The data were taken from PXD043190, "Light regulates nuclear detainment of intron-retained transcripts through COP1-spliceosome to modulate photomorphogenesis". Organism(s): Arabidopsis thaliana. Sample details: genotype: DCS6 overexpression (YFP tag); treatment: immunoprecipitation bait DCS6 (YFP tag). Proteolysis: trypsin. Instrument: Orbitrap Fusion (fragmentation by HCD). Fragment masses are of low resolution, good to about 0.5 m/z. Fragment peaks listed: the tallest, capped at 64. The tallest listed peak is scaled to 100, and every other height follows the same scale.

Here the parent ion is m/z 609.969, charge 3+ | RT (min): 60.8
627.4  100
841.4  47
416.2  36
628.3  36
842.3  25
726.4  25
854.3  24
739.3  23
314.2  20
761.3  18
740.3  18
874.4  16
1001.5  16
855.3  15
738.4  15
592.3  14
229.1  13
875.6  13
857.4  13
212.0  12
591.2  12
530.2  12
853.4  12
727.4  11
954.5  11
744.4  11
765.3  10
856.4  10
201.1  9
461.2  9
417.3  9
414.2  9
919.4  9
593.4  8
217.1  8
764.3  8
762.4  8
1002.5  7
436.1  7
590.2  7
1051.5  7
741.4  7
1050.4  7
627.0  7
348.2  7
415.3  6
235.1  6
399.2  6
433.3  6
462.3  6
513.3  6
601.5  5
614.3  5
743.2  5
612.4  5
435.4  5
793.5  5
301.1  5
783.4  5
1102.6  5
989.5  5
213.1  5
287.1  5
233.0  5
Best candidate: MTDLEGNIIDVPNPSGR - 99%
Modifications: none
Chemical formula: C76H126N22O28S
Intensity explained: 57%
Cleavages seen: 12 of 16
Precursor neutral mass: 1826.885 Da
Order taken from the database: M1-T2, P14-R17
Annotation:
y4 416.2
y5 530.2
y6 627.4
y6++ 314.2
y7 726.4
y8 841.4
y9 954.5
y11++ 591.2
b2 233.0
b3 348.2
b4 461.2
b5 590.2
b7 761.3
b8 874.4
b10 1102.6
b11++ 601.5
y3-H2O 301.1
y4-NH3 399.2
y5-NH3 513.3
b7-NH3 744.4
b11-H2O++ 592.3
y4 isotope 417.3
y6 isotope 628.3
y7 isotope 727.4
b7 isotope 762.4
y8 isotope 842.3